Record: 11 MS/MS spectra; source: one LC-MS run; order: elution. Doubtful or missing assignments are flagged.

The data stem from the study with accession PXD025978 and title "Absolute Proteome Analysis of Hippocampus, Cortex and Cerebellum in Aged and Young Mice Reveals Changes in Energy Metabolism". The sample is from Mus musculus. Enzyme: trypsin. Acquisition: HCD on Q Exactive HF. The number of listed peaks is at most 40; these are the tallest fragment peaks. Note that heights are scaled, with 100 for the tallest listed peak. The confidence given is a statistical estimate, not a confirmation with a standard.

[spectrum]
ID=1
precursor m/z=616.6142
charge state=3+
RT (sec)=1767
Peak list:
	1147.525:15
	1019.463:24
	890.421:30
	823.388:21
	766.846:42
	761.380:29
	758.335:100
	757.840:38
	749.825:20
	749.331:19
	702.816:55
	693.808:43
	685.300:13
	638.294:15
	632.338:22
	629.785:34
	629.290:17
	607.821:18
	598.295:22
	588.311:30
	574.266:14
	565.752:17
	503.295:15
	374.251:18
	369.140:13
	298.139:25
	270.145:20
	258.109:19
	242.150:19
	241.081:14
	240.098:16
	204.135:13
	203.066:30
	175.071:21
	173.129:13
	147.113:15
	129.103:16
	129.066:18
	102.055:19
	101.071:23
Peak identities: imm. Q = 101.071; imm. E = 102.055; y1-H2O = 129.103; y1 = 147.113; a2 = 175.071; b2 = 203.066; int QE-H2O = 240.098; int LQ = 242.150; int QE = 258.109; b3-H2O = 298.139; y3 = 374.251; y4 = 503.295; y9-NH3^2 = 565.752; y9^2 = 574.266; y10-H2O^2 = 629.290; y10-NH3^2 = 629.785; y5 = 632.338; y10^2 = 638.294; y11-H2O^2 = 693.808; y11^2 = 702.816; y12-H2O^2 = 757.840; y12-NH3^2 = 758.335; y6 = 761.380; y12^2 = 766.846; y13^2 = 823.388; y7 = 890.421; y8 = 1019.463; y9 = 1147.525
What it could be:
- N[Deamidated]SLQEQQEEEEEARK [98%]

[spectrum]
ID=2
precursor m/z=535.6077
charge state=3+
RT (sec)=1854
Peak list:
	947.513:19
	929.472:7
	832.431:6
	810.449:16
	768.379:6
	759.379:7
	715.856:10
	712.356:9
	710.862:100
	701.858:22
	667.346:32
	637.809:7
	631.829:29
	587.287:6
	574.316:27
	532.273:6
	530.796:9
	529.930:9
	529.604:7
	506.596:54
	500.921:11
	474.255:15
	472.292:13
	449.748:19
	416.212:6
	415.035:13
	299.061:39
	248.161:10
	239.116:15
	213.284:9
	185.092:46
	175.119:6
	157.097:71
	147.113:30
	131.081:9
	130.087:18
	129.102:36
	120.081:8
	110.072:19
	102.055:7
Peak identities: imm. H = 110.072; imm. F = 120.081; y1-H2O = 129.102; y1-NH3 = 130.087; y1 = 147.113; a2 = 157.097; b2 = 185.092; int HT = 239.116; y2 = 248.161; y8^2 = 474.255; y14^3 = 506.596; precursor-H2O^3 = 529.604; precursor-NH3^3 = 529.930; y9^2 = 530.796; y10^2 = 574.316; y11^2 = 631.829; y12^2 = 667.346; y13-H2O^2 = 701.858; y13^2 = 710.862; y7 = 810.449; y8 = 947.513
What it could be:
- SPSADSIHTRTGFTK [99%]

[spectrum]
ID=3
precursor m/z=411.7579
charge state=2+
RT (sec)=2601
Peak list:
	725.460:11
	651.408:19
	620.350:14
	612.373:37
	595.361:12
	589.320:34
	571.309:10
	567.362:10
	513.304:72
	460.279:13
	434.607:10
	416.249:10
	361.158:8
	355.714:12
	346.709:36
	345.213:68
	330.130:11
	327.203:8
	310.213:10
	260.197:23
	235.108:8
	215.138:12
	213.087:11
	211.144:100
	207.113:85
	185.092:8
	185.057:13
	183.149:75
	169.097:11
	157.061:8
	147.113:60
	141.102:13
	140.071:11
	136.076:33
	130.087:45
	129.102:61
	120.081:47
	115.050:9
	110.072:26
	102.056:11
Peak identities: y1-H2O = 129.102; y1-NH3 = 130.087; int PA-CO = 141.102; y1 = 147.113; int PA = 169.097; a2 = 183.149; b2 = 211.144; b3 = 310.213; y3-H2O = 327.203; y3 = 345.213; y4 = 416.249; y5 = 513.304; y6 = 612.373; y7 = 725.460
What it could be:
- PLVPAPTK [99%]

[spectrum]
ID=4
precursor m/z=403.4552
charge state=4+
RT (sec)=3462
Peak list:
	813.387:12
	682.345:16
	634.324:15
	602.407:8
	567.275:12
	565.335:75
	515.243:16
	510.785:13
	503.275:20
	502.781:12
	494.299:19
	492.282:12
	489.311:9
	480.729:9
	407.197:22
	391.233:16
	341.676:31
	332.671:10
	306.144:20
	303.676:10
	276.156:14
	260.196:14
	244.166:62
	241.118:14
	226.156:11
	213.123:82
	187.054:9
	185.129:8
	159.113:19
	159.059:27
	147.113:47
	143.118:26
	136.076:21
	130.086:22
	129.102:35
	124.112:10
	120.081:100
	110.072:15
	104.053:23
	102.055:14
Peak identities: imm. M = 104.053; imm. H = 110.072; imm. F = 120.081; a2 = 129.102; y1-NH3 = 130.086; y1 = 147.113; y2-H2O = 226.156; y2 = 244.166; b5^2 = 276.156; int FSA = 306.144; b6-H2O^2 = 332.671; b6^2 = 341.676; y3 = 391.233; b7^2 = 407.197; b8^2 = 480.729; y4 = 492.282; b9-H2O^2 = 515.243; b6 = 682.345; b7 = 813.387
What it could be:
- GVRHTMMFSATFPK at M+1 [99%]

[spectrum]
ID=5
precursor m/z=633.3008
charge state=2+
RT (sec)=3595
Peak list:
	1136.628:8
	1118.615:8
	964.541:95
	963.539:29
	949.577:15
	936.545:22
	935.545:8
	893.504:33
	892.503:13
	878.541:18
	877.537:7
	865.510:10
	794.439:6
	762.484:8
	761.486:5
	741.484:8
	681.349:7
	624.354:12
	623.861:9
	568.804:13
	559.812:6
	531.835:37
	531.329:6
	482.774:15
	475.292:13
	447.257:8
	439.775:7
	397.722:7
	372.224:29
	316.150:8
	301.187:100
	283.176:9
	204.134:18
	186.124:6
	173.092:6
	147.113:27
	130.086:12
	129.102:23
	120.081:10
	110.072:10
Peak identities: imm. F = 120.081
What it could be:
- NDLASRNPTFM [60%]
- HVMATSTAMMGK at M+1 [15%]
- none of these [25%]
More than one peptide fits the precursor and some of the fragments.

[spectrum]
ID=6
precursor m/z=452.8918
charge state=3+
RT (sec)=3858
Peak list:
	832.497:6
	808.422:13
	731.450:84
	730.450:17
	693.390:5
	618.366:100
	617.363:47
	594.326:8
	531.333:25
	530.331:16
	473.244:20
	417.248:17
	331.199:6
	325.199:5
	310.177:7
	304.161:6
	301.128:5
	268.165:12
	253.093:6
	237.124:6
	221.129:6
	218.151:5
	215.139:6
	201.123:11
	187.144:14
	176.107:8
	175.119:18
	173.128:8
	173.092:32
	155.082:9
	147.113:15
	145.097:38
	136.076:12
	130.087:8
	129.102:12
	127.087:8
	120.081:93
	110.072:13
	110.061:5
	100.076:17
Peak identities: imm. H = 110.072; imm. F = 120.081; y1-H2O = 129.102; y1-NH3 = 130.087; imm. Y = 136.076; y1 = 147.113; a2 = 221.129; y2 = 310.177; y8^2 = 473.244; y5 = 594.326; y6 = 693.390; y7 = 808.422
What it could be:
- FTYHDVGLNYK [98%]

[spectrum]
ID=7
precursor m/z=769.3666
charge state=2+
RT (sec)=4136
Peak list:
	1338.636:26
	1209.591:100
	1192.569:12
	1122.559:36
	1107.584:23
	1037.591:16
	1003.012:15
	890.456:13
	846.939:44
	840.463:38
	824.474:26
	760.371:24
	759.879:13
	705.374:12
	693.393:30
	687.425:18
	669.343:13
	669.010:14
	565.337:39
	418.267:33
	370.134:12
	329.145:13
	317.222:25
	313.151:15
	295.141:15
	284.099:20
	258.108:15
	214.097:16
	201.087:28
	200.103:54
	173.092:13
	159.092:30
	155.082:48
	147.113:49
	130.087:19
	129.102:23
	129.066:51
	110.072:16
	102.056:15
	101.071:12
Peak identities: a2 = 101.071; imm. E = 102.056; b2 = 129.066; y1-H2O = 129.102; y1-NH3 = 130.087; y1 = 147.113; int AE-CO = 173.092; b3 = 200.103; int AE = 201.087; int GAE = 258.108; y3 = 317.222; b4 = 329.145; int SD[Dehydrated]GQ = 370.134; y4 = 418.267; y5 = 565.337; y6 = 693.393; precursor-H2O^2 = 760.371; y7 = 840.463; y10 = 1122.559; y11-NH3 = 1192.569; y11 = 1209.591; y12 = 1338.636
What it could be:
- AGAESD[Dehydrated]GQFQFTGIK [85%]
- none of these [15%]

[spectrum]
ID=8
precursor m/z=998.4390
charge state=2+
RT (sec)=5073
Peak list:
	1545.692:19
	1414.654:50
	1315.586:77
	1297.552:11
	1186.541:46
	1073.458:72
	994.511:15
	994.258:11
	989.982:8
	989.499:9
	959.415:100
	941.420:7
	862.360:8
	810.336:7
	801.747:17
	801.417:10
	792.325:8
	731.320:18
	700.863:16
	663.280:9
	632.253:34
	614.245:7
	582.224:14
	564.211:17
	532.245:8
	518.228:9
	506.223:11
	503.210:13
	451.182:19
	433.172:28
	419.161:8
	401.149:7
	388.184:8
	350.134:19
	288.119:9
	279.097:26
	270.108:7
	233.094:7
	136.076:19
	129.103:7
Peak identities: y1-H2O = 129.103; imm. Y = 136.076; int TM = 233.094; int DAT-H2O = 270.108; b2 = 279.097; int DAT = 288.119; b3 = 350.134; y4 = 388.184; int DATM = 419.161; b4-H2O = 433.172; b4 = 451.182; y5 = 503.210; b5-H2O = 564.211; b5 = 582.224; y6-H2O = 614.245; y6 = 632.253; b6-H2O = 663.280; y7 = 731.320; b7-H2O = 792.325; b7 = 810.336; y8 = 862.360; y9 = 959.415; y10 = 1073.458; y11 = 1186.541; y12 = 1315.586; y13 = 1414.654; y14 = 1545.692
What it could be:
- YDATMVEINPMVEDSD[Dehydrated]GK [60%]
- YDATMVEINPMVEDS[Dehydrated]DGK [20%]
- YDATMVEINPMVED[Dehydrated]SDGK [10%]
The site of the modification is ambiguous.

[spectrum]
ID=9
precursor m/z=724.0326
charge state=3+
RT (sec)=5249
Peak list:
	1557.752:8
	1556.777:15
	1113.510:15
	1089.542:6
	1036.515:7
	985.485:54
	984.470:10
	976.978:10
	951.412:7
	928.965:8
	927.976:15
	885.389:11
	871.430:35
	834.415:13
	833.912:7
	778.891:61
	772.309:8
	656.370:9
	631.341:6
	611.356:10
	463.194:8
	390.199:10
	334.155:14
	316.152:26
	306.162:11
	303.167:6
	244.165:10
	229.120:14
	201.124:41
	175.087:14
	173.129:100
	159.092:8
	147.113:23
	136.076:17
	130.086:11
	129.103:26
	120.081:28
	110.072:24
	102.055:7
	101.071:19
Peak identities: imm. Q = 101.071; imm. E = 102.055; y1-H2O = 129.103; y1-NH3 = 130.086; y1 = 147.113; imm. W = 159.092; a2 = 173.129; b2 = 201.124; int DL = 229.120; b3 = 316.152; y4 = 390.199; y6 = 631.341; y13^2 = 778.891; y14-H2O^2 = 833.912; y15^2 = 871.430; y16^2 = 927.976; y17-NH3^2 = 976.978; y17^2 = 985.485; y13 = 1556.777
What it could be:
- TVDLGQPIEEWRDLQGGEK [90%]

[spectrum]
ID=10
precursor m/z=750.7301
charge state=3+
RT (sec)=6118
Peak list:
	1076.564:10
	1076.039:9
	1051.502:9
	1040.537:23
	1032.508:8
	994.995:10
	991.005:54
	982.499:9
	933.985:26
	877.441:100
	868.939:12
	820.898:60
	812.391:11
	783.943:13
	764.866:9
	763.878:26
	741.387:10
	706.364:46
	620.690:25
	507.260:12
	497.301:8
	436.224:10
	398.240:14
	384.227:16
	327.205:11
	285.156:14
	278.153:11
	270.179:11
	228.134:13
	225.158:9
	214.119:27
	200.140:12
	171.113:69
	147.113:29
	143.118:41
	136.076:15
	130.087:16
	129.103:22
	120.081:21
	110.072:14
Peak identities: imm. F = 120.081; y1-H2O = 129.103; y1-NH3 = 130.087; a2 = 143.118; y1 = 147.113; b2 = 171.113; int NI-CO = 200.140; int VN = 214.119; int NI = 228.134; b3 = 270.179; y2 = 278.153; int AVN = 285.156; int VNI = 327.205; b4 = 384.227; int AVNI = 398.240; y4 = 436.224; y5 = 507.260; y14^2 = 706.364; y15^2 = 763.878; y16-NH3^2 = 812.391; y16^2 = 820.898; y17^2 = 877.441; y18^2 = 933.985; y19-NH3^2 = 982.499; y19^2 = 991.005; y20^2 = 1040.537
What it could be:
- VAVNILNN[Deamidated]GRFGMAATLAGTMK [98%]

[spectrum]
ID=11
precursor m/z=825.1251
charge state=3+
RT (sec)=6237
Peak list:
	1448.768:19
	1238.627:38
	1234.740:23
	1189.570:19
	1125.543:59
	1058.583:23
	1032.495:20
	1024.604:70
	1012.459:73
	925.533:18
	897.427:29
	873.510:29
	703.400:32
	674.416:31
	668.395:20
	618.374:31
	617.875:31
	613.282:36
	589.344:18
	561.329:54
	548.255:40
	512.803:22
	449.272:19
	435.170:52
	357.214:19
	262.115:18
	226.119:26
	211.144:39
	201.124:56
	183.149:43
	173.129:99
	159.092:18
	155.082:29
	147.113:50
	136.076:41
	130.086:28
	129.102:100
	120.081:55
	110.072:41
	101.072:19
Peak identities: y1-H2O = 129.102; y1-NH3 = 130.086; imm. Y = 136.076; y1 = 147.113; int PI-CO = 183.149; int PI = 211.144; b3 = 357.214; b9^2 = 512.803; b10^2 = 561.329; y5 = 613.282; b11^2 = 617.875; b11^2 iso1 = 618.374; int PMRAIV = 668.395; b12^2 = 674.416; y8 = 897.427; b8 = 925.533; y9 = 1012.459; b9 = 1024.604; y19^2 = 1058.583; y10 = 1125.543; b11 = 1234.740; y11 = 1238.627; y13 = 1448.768
What it could be:
- IKDPMRAIVPILLDANVSTYDK at M+1 [90%]